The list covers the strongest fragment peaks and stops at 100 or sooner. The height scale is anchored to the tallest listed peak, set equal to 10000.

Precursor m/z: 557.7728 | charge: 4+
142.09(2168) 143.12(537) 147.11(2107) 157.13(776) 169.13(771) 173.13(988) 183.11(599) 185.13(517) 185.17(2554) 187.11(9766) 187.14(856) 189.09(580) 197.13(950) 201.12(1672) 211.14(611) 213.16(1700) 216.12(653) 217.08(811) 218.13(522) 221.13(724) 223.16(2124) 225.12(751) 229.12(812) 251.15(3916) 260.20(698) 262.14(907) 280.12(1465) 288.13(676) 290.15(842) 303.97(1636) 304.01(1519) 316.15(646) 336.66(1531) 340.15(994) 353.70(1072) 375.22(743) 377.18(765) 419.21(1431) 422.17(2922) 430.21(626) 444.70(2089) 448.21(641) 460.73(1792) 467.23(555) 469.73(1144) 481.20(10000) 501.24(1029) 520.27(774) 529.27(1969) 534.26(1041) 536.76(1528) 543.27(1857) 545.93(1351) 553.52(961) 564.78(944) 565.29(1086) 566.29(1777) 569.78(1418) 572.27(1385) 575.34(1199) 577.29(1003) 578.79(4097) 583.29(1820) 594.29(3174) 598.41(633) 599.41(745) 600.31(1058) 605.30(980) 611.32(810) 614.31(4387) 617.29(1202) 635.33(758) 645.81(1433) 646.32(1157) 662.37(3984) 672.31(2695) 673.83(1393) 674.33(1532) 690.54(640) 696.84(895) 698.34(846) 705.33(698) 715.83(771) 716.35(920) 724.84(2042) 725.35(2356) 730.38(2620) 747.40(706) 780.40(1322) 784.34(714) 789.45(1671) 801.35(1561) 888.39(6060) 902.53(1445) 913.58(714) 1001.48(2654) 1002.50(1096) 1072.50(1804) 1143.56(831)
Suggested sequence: HLDDLK[Carboxymethyl]GTFAALSELHC[Carbamidomethyl]DK [leaning]
Measured neutral mass: 2227.062 Da
Annotated peaks:
147.11: y1+
262.14: y2+
422.17: y3+
280.12: y4++
672.31: y5+
336.66: y5++
801.35: y6+
888.39: y7+
444.70: y7++
1001.48: y8+
501.24: y8++
1072.50: y9+
536.76: y9++
1143.56: y10+
572.27: y10++
645.81: y11++
724.84: y13++
583.29: y15+++
251.15: b2+
481.20: b4+
594.29: b5+
780.40: b6+
419.21: b7++
469.73: b8++
543.27: b9++
578.79: b10++
614.31: b11++
784.34: y6-NH3+
715.83: y13-H2O++
460.73: b8-H2O++
534.26: b9-H2O++
569.78: b10-H2O++
605.30: b11-H2O++
223.16: a2+
566.29: a5+
553.52: p-NH3++++
157.13: internal AL-CO
173.13: internal LS-CO
183.11: internal LS-H2O
185.13: internal AL
189.09: internal SE-CO
201.12: internal LS
217.08: internal SE
229.12: internal LD
290.15: internal FAA
377.18: internal GTFA
467.23: internal SELH
725.35: y13++ 13C

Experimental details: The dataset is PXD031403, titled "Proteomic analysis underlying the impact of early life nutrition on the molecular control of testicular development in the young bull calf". Organism(s): Bos taurus. The sample: material: testes parenchyma. Protease used: trypsin. Recorded with HCD fragmentation (instrument: Q Exactive).